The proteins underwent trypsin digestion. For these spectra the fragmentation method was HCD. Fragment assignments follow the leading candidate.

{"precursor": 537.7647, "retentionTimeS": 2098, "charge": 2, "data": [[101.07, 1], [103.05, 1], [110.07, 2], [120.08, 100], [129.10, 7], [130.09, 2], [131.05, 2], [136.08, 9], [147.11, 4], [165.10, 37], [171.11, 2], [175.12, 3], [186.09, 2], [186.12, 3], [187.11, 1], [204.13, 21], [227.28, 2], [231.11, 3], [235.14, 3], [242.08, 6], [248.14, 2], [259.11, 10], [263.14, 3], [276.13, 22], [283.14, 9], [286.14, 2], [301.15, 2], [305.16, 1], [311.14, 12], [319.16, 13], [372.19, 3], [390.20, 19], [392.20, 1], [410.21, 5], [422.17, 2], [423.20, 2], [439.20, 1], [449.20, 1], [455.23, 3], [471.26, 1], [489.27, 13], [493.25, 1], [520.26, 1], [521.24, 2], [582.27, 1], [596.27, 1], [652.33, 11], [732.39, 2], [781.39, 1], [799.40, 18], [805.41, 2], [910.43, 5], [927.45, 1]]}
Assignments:
y(1): 147.11
y(2): 204.13
y(3): 319.16
y(4): 390.20
y(5): 489.27
y(6): 652.33
y(7): 799.40
y(8): 927.45
b(2): 276.13
b(3): 423.20
y(1)-H2O: 129.10
y(1)-NH3: 130.09
y(2)-H2O: 186.12
y(2)-NH3: 187.11
y(3)-H2O: 301.15
y(4)-H2O: 372.19
y(5)-H2O: 471.26
y(7)-H2O: 781.39
y(8)-NH3: 910.43
y(8)-H2O^2: 455.23
b(2)-NH3: 259.11
a(2): 248.14
int VA: 171.11
int YV-CO: 235.14
int YV: 263.14
int FY-CO: 283.14
int VAD: 286.14
int FY: 311.14
int FYV: 410.21
int QFY: 439.20
int YVAD: 449.20
imm Q: 101.07
imm F: 120.08
imm Y: 136.08
Candidates:
1) FQFYVADGK, 90%
PTMs: none; Elemental formula: C52H71N11O14; Monoisotopic mass: 1073.5182 Da; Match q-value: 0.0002; Observed mass: 1073.515 Da; Residues whose order the peaks leave open: none